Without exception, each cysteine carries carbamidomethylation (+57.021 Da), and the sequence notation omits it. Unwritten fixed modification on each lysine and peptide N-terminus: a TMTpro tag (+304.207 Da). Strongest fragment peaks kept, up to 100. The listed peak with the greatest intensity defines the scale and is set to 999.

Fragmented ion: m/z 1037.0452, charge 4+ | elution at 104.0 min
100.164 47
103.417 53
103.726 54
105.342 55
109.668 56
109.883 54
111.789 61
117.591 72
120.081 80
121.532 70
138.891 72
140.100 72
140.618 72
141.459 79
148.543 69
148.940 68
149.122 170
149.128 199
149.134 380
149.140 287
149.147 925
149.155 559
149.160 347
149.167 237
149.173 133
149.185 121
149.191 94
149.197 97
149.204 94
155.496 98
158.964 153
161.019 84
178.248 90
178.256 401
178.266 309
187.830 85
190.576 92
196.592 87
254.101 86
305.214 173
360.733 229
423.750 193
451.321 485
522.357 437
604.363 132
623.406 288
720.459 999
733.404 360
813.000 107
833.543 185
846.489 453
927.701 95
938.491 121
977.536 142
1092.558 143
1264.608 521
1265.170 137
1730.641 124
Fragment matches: 120.081: imm F | 305.214: intact tag | 360.733: y4²⁺ | 451.321: y1 | 522.357: y2 | 604.363: b3 | 623.406: y3 | 720.459: y4 | 733.404: b4 | 833.543: y5 | 846.489: b5 | 977.536: b6 | 1092.558: b7 | 1264.608: b9
Possible peptides: {"ALDELMDGDIIVFQKDDPENDNSELPTAK": "high"}
Theoretical neutral mass: 4144.1344 Da; Precursor mass error: +4.2 ppm; Bonds covered: 11 of 28; Source protein: Ubiquitin carboxyl-terminal hydrolase 7 (Usp7, Q6A4J8); Location: 757-785; Protein's organism: Mus musculus; Order taken from the database: A1-D3, G8-D9, I10-E24

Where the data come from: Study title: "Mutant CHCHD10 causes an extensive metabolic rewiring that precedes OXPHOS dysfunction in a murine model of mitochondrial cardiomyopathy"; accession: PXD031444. Sample species: Mus musculus. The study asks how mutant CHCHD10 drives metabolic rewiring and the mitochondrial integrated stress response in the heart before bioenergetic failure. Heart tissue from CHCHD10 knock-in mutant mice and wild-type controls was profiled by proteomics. Experimental condition: material: heart. Peptides were produced with trypsin as the protease. Instrument: Orbitrap Fusion Lumos; fragmentation: HCD.